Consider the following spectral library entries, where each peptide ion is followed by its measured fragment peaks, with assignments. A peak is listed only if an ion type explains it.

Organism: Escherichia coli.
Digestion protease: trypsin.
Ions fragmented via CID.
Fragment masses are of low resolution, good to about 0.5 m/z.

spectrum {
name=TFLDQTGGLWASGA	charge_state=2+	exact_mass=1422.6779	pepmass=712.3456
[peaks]
305.15:87 [y4]
362.15:118 [b3]
491.23:562 [y5]
492.16:85 [y5 isotope]
605.31:312 [b5]
606.28:122 [b5 isotope]
661.41:138 [y7]
688.24:127 [b6-H2O]
689.32:162 [b6-NH3]
700.35:184 [y8-H2O]
703.41:999 [prec-H2O++]
718.36:141 [y8]
819.40:307 [y9]
915.45:198 [b9-H2O]
916.56:99 [b9-H2O isotope]
933.45:504 [b9]
934.46:155 [b9 isotope]
947.47:132 [y10]
1062.50:285 [y11]
1119.49:414 [b10]
1120.51:161 [b10 isotope]
1190.58:354 [b11]
1191.63:190 [b11 isotope]
1277.69:265 [b12]
1278.60:111 [b12 isotope]
}
Estimated probability: 99%

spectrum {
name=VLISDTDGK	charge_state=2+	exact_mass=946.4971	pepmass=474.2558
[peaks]
185.16:211 [a2]
213.18:292 [b2]
326.25:64 [b3]
368.28:61 [y7++]
413.27:31 [b4]
420.12:32 [y4]
465.24:231 [prec-H2O++]
535.21:38 [y5]
622.27:280 [y6]
623.22:73 [y6 isotope]
735.31:999 [y7]
736.35:302 [y7 isotope]
744.34:24 [b7]
745.43:13 [b7 isotope]
848.43:31 [y8]
849.50:13 [y8 isotope]
}
Estimated probability: 99%

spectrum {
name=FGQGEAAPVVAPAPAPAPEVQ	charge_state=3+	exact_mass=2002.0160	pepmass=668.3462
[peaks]
246.17:88 [y2]
472.24:450 [y4]
473.26:129 [y4 isotope]
478.79:379 [b10++]
514.44:613 [b11++]
562.97:369 [b12++]
572.32:61 [b6-H2O]
590.24:88 [b6]
598.52:999 [b13++]
622.32:259 [y6-H2O]
623.23:100 [y6-H2O isotope]
640.36:352 [y6]
646.86:131 [b14++]
661.21:165 [b7]
662.52:185 [prec-H2O+++]
766.61:247 [b17++]
808.37:760 [y8]
809.42:364 [y8 isotope]
857.39:125 [b9]
858.48:67 [b9 isotope]
929.23:818 [b20++]
956.50:617 [b10]
957.46:433 [b10 isotope]
976.52:463 [y10]
977.53:230 [y10 isotope]
1027.55:678 [b11]
1028.53:438 [b11 isotope]
1195.59:148 [b13]
1363.76:64 [b15]
1364.75:59 [b15 isotope]
}
Estimated probability: 99%

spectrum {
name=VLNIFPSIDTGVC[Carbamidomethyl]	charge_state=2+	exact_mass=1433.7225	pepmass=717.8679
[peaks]
440.19:89 [b4]
551.14:267 [y5]
552.17:64 [y5 isotope]
569.34:70 [b5-H2O]
570.32:212 [b5-NH3]
571.17:78 [b5-NH3 isotope]
587.29:663 [b5]
588.39:101 [b5 isotope]
667.32:127 [b6-NH3]
684.32:128 [b6]
708.96:293 [prec-H2O++]
751.33:108 [y7]
848.40:999 [y8]
849.31:279 [y8 isotope]
866.64:67 [b8-H2O]
884.53:210 [b8]
885.68:87 [b8 isotope]
995.47:154 [y9]
996.34:77 [y9 isotope]
1100.67:65 [b10]
1256.67:210 [b12]
1257.64:73 [b12 isotope]
}
Estimated probability: 99%